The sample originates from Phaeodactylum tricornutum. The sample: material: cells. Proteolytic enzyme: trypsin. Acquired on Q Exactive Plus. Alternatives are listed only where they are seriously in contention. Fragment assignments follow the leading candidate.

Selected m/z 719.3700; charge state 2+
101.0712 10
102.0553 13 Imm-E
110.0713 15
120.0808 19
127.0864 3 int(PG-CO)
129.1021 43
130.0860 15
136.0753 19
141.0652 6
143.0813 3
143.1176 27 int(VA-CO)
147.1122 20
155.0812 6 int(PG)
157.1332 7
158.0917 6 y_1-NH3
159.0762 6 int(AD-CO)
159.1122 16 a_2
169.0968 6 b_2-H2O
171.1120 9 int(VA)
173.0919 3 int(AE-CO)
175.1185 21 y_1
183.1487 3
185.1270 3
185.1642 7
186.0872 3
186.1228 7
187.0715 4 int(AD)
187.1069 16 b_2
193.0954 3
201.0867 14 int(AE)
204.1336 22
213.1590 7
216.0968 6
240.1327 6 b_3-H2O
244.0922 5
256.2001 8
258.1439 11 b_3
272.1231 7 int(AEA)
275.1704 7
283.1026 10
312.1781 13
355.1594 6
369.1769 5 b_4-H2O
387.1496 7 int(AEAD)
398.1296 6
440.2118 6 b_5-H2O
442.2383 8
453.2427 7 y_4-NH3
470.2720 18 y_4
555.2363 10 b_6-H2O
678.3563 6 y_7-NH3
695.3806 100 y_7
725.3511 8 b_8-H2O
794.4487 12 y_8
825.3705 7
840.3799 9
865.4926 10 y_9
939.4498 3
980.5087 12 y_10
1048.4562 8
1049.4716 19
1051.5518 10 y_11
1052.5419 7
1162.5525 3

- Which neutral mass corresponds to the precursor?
  Taking the proton mass 1.00728 off the m/z and then multiplying by 2 gives 1436.725 Da.

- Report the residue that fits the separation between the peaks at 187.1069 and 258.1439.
  The separation is 71.0370, consistent with alanine (A) at residue mass 71.0371.

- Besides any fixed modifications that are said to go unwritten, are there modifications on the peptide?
  No modifications to list.

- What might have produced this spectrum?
    SVAEADAVPGAPPTR - very strong